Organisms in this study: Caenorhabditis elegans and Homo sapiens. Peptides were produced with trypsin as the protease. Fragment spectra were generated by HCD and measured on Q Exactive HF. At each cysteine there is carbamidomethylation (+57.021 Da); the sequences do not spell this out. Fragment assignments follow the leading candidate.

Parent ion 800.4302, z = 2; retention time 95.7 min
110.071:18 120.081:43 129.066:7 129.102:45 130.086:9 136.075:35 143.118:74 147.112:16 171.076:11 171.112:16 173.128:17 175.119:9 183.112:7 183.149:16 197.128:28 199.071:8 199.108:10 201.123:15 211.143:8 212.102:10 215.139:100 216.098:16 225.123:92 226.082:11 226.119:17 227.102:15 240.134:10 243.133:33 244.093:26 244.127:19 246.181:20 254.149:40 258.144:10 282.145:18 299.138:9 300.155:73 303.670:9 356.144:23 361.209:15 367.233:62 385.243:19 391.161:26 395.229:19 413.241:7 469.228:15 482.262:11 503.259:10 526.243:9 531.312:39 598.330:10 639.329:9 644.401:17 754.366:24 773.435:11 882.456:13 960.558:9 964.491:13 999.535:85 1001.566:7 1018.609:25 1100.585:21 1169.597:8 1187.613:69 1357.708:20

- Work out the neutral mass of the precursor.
  1598.846 Da. Working: subtract the proton mass 1.00728 from the m/z, then multiply by 2.

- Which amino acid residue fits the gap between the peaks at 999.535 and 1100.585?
  The step is 101.050; threonine (T) has residue mass 101.048 and matches it.

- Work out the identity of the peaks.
  246.181 (y2 +KV), 361.209 (y3 +D), 531.312 (y5 +GL), 644.401 (y6 +L), 773.435 (y7 +E), 999.535 (y9 +PE), 1100.585 (y10 +T), 1187.613 (y11 +S), 1357.708 (y13 +GI), 243.133 (b2 +EL), 300.155 (b3 +G), 413.241 (b4 +I), 1169.597 (y11-H2O), 225.123 (b2-H2O), 282.145 (b3-H2O), 395.229 (b4-H2O), 482.262 (b5-H2O), 215.139 (a2), 385.243 (a4), 143.118 (LG-CO internal), 171.112 (LG internal), 173.128 (IS-CO internal), 183.112 (IS-H2O internal), 199.108 (TP internal), 201.123 (IS internal), 227.102 (PE internal), 240.134 (GIS-H2O internal), 244.127 (DK internal), 258.144 (GIS internal), 356.144 (PEE internal), 469.228 (PEEL internal)

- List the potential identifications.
  ELGISTPEELGLDKV
Reliability: 99%